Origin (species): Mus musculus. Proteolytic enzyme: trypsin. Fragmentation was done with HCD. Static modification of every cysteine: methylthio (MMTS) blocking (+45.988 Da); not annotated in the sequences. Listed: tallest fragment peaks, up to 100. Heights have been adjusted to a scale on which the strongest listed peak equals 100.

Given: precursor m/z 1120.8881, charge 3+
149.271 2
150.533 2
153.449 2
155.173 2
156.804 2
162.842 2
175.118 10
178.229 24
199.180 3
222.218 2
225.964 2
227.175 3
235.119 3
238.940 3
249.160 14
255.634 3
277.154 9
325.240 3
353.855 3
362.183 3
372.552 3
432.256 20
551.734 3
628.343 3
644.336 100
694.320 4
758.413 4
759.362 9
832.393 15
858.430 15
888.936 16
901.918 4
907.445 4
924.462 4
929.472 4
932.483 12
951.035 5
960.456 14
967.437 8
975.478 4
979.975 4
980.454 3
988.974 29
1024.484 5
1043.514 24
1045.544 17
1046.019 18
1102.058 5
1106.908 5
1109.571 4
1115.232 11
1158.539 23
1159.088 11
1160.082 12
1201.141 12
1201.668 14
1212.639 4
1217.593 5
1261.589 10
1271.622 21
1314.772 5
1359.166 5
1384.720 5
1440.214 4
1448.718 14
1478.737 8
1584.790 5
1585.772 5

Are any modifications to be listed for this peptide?
Modifications to report: none.

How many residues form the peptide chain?
31 residues.

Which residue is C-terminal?
R, arginine.

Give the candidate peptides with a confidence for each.
YLQSNSSSHTRPFSAIAELLDNAVDPDVSAR
Confidence: 99%

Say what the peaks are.
y1 = 175.118, internal LL-CO = 199.180, internal LL = 227.175, a2 = 249.160, b2 = 277.154, y4 = 432.256, y6 = 644.336, y7 = 759.362, b15 2+ = 832.393, y8 = 858.430, b16 2+ = 888.936, b17 2+ = 924.462, y9 = 929.472, b18-H2O 2+ = 979.975, b18-NH3 2+ = 980.454, b18 2+ = 988.974, y10 = 1043.514, b20 2+ = 1102.058, y11 = 1158.539, b11 = 1261.589, y12 = 1271.622, b25 2+ = 1359.166, y13 = 1384.720, y28 2+ = 1478.737, y15 = 1584.790

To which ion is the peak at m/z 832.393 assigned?
At m/z 832.393 the ion is b15 2+, which denotes the first 15 residues (YLQSNSSSHTRPFSA), charge 2+.

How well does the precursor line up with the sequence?
m/z calculated: 1120.8867. Resulting error: +1.3 ppm.